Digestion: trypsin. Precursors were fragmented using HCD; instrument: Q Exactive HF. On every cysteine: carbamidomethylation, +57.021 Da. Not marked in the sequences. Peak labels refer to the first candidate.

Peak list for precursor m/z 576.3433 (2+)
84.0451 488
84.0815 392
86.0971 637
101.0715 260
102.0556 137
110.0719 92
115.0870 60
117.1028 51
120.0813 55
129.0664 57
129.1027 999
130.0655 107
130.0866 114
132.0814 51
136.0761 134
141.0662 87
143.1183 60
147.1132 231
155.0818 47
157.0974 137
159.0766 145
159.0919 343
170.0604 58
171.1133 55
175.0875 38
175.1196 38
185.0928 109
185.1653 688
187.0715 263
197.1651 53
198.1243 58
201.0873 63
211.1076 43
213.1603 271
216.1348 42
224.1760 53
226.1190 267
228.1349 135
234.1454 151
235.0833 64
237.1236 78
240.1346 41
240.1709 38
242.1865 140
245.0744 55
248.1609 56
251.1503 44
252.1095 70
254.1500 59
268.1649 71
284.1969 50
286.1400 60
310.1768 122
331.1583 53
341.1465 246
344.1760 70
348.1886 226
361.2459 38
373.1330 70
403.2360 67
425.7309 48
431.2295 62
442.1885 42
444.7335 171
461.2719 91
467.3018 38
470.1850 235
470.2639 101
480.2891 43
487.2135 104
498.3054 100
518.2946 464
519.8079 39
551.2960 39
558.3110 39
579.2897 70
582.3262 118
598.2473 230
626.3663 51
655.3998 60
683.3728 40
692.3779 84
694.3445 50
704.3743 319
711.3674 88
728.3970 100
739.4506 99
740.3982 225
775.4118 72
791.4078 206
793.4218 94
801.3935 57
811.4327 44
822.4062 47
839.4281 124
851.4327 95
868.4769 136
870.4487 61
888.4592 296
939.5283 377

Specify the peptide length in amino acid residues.
The peptide is 10 residues long.

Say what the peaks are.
[(84.0451, "imm E-18"), (84.0815, "imm K-17"), (86.0971, "imm L/I"), (101.0715, "imm Q"), (102.0556, "imm E"), (110.0719, "imm H"), (129.1027, "y(1)-18"), (130.0866, "y(1)-17"), (147.1132, "y(1)"), (185.1653, "a(2)"), (213.1603, "b(2)"), (248.1609, "y(2)"), (284.1969, "b(3)"), (361.2459, "y(3)"), (470.2639, "y(8)^2+"), (480.2891, "y(4)-18"), (498.3054, "y(4)"), (519.8079, "y(9)^2+"), (626.3663, "y(5)"), (739.4506, "y(6)"), (939.5283, "y(8)")]

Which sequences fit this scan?
LVAELQHLTK
Match confidence: secure
Other contenders: n/a
Looks chimeric with: KLPQDEQPSWGLNSK, charge 3, m/z 576.29; its peaks: y(2) 234.1454, b(2) 242.1865, y(3) 348.1886, y(4) 461.2719, b(4) 467.3018, y(5) 518.2946, b(5) 582.3262, y(6) 704.3743, b(6) 711.3674, y(7) 791.4078, b(7) 839.4281, y(8) 888.4592